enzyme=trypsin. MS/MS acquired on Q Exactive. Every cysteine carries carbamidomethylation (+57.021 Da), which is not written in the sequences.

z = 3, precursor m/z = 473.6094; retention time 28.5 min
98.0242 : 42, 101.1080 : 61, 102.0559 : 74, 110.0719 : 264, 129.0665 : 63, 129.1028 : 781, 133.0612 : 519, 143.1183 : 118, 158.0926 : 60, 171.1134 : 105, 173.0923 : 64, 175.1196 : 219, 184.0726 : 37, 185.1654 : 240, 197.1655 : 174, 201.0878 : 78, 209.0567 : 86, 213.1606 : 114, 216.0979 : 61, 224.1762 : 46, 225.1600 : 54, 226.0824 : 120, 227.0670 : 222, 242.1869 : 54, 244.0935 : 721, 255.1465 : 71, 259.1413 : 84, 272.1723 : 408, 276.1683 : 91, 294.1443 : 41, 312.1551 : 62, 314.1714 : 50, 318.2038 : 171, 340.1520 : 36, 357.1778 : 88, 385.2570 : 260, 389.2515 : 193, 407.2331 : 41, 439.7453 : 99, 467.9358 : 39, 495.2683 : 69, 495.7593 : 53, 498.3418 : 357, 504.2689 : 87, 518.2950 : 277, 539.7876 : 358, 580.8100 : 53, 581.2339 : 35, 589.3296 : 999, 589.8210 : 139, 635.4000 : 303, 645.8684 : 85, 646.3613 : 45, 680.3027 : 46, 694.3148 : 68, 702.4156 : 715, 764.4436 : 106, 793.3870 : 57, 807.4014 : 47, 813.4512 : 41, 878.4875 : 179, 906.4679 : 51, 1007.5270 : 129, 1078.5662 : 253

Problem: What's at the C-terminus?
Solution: R, arginine.

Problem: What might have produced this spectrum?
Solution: KLVAENEHLLPR
Probability correct: 0.99

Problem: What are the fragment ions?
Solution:
101.11 → a1
102.06 → immonium E
110.07 → immonium H
143.12 → int VA-CO
158.09 → y1-NH3
171.11 → int VA
173.09 → int AE-CO
175.12 → y1
185.17 → int LV-CO
201.09 → int AE
213.16 → int LV
216.10 → int EN-CO
224.18 → b2-H2O
225.16 → b2-NH3
226.08 → int EN-H2O
242.19 → b2
244.09 → int EN
255.15 → y2-NH3
272.17 → y2
318.20 → y5++
385.26 → y3
439.75 → y7++
467.94 → prec-NH3+++
495.27 → y8-H2O++
495.76 → y8-NH3++
498.34 → y4
504.27 → y8++
539.79 → y9++
580.81 → y10-NH3++
635.40 → y5
645.87 → y11++
764.44 → y6
878.49 → y7
1007.53 → y8
1078.57 → y9

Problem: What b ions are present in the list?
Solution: b2.